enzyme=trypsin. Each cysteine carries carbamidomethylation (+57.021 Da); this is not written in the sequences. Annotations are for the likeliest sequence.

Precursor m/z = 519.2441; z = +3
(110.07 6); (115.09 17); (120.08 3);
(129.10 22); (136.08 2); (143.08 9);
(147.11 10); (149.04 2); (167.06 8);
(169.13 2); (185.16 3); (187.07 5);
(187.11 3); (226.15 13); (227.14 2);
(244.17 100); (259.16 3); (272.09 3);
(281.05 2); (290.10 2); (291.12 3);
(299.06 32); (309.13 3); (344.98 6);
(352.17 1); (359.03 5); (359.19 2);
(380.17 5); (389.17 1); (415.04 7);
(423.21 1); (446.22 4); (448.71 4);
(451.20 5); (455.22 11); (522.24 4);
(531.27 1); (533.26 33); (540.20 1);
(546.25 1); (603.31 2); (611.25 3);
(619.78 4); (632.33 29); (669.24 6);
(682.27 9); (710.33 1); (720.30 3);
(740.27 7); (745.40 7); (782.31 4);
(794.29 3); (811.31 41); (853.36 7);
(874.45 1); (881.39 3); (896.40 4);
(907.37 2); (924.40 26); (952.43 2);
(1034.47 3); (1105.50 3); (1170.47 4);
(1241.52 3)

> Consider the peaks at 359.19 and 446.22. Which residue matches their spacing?
The difference is 87.03, which corresponds to serine (S), residue mass 87.03.

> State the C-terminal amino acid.
The residue is lysine (K).

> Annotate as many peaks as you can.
{"y2+": 244.17, "b8+": 811.31, "y5+": 533.26, "y6+": 632.33, "b9+": 924.40, "y1-H2O+": 129.10, "a2+": 115.09, "y2-H2O+": 226.15, "y1+": 147.11, "b2+": 143.08, "b7+": 682.27, "y7+": 745.40, "imm H": 110.07, "b5+": 451.20, "internal-AGNH": 380.17, "b6+": 522.24, "a9+": 896.40, "y4+": 446.22, "y9+": 1034.47, "b8-NH3+": 794.29, "internal-VS": 187.11, "internal-GNH": 309.13, "y10+": 1105.50, "internal-SSD-H2O": 272.09, "internal-SSD": 290.10, "y3+": 359.19, "b9-NH3+": 907.37, "y2-NH3+": 227.14, "a5+": 423.21, "internal-VSSD": 389.17, "y8+": 874.45}

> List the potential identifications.
AAGNHACELVSSDPK
Conf.: confident
Close rivals: nothing close

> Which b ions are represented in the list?
b2, b5, b6, b7, b8 and b9.

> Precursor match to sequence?
The calculated m/z is 519.2438, so the error is +0.5 ppm.

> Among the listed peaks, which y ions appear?
y1, y2, y3, y4, y5, y6, y7, y8, y9 and y10.